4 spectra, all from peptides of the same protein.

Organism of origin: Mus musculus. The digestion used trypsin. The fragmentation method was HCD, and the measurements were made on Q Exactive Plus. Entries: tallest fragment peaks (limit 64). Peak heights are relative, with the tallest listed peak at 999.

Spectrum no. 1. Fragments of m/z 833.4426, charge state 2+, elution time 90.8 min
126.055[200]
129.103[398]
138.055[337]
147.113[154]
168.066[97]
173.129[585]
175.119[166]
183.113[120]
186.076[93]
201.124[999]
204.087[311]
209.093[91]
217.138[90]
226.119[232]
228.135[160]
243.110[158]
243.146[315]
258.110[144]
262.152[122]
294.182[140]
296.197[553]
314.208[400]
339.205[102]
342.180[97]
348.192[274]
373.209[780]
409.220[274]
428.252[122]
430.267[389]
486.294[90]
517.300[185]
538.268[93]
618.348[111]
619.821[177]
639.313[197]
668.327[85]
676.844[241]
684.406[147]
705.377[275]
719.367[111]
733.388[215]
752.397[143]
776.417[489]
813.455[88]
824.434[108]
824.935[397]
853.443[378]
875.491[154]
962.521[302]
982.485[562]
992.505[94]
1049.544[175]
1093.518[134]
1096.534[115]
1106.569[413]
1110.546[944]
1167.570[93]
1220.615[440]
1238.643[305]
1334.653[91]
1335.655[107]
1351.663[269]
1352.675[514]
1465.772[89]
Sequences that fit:
#1 SLLNKQETLTEFSR	90%
Matched peaks:
y1 175.119
y2 262.152
y3 409.220
y4 538.268
y5 639.313
y6 752.397
y7 853.443
y8 982.485
y9 1110.546
y10 1238.643
y10^2 619.821
y11 1352.675
y11^2 676.844
y12 1465.772
y12^2 733.388
b2 201.124
b3 314.208
b4 428.252
b6 684.406
b7 813.455
y9-NH3 1093.518
y11-NH3 1335.655
y11-NH3^2 668.327
b2-H2O 183.113
b3-H2O 296.197
a2 173.129
prec-H2O^2 824.434
prec-NH3^2 824.935
internal-LN 228.135
internal-NK 243.146
internal-QE 258.110

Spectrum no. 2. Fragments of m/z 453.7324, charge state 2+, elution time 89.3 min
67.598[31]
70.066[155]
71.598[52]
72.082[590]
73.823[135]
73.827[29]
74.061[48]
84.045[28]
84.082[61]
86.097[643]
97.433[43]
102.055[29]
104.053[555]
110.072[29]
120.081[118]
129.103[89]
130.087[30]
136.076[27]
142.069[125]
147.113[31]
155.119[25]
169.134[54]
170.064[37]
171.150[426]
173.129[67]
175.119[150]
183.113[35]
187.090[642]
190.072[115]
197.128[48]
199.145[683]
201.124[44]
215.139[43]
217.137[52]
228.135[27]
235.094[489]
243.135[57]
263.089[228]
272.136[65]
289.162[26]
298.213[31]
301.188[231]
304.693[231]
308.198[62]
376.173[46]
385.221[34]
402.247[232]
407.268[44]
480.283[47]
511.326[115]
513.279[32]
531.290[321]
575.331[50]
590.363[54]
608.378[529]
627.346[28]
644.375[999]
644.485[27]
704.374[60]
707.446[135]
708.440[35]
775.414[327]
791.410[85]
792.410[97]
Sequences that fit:
#1 MMLELNR	99%
Matched peaks:
y1 175.119
y2 289.162
y3 402.247
y4 531.290
y5 644.375
y6 775.414
b2 263.089
b3 376.173
y2-NH3 272.136
y3-NH3 385.221
y4-H2O 513.279
y5-NH3 627.346
a2 235.094
internal-LE-CO 215.139
internal-LN 228.135
internal-LE 243.135
immonium E-H2O 84.045
immonium L/I 86.097
immonium E 102.055
immonium M 104.053
Further peaks fit a co-eluting peptide: VVVPPLPGK, charge 2, m/z 453.30; its peaks: y1 147.113, b2 199.145, b3 298.213, y3 301.188, y5 511.326, y6 608.378, y7 707.446

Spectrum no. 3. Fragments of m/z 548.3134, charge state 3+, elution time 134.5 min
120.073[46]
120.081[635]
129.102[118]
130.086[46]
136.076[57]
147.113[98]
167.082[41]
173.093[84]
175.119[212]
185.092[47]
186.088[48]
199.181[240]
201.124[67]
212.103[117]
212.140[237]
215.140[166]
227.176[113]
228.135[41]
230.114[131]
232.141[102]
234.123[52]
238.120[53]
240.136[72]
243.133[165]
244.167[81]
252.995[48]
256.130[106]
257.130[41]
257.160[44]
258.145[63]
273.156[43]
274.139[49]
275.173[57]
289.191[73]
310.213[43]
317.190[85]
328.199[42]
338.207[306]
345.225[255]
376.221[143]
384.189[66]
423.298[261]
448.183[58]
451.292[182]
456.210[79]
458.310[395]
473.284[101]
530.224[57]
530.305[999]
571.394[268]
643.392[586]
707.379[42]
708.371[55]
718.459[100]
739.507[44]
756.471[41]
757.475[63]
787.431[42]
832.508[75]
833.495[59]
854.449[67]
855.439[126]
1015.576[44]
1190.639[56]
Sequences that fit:
#1 ELLPSAAENFLILGR	99%
Matched peaks:
y1 175.119
y2 232.141
y3 345.225
y4 458.310
y5 571.394
y6 718.459
y7 832.508
b2 243.133
y3-NH3 328.199
b3-H2O 338.207
a2 215.140
internal-SAA-H2O 212.103
internal-SAA 230.114
internal-PSA-H2O 238.120
internal-PSA 256.130
internal-PSAAE 456.210
immonium F 120.081

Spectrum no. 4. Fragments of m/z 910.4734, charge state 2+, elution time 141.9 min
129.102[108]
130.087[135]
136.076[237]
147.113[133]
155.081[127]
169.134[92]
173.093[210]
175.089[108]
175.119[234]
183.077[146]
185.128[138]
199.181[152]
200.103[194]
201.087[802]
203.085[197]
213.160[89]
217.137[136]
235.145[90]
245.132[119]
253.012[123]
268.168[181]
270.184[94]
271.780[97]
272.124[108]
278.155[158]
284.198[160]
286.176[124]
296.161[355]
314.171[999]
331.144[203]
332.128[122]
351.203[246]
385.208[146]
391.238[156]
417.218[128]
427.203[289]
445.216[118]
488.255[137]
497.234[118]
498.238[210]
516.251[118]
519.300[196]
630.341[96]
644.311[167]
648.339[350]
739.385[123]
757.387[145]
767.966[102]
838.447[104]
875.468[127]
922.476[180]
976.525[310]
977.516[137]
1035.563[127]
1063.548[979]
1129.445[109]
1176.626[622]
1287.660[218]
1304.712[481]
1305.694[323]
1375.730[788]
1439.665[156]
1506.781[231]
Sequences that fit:
#1 EALMAQISTNIEQLMK	99%
Matched peaks:
y1 147.113
y2 278.155
y3 391.238
y4 519.300
y5 648.339
y7 875.468
y8 976.525
y9 1063.548
y10 1176.626
y11 1304.712
y12 1375.730
y13 1506.781
b2 201.087
b3 314.171
b4 445.216
b5 516.251
b6 644.311
b7 757.387
y1-H2O 129.102
y1-NH3 130.087
y11-NH3 1287.660
b2-H2O 183.077
b3-H2O 296.161
b4-H2O 427.203
b5-H2O 498.238
b7-H2O 739.385
a2 173.093
a3 286.176
a4 417.218
a5 488.255
internal-MA-CO 175.089
internal-AL 185.128
internal-AQ 200.103
internal-MA 203.085
internal-LM-CO 217.137
internal-LM 245.132
internal-MAQ 331.144

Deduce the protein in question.
IQ calmodulin-binding motif-containing protein 1 (Iqcb1, Q8BP00).

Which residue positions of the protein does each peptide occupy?
ELLPSAAENFLILGR (106-120), SLLNKQETLTEFSR (259-272), MMLELNR (335-341), EALMAQISTNIEQLMK (508-523).

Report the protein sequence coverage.
9% of the sequence (52 out of 598 residues).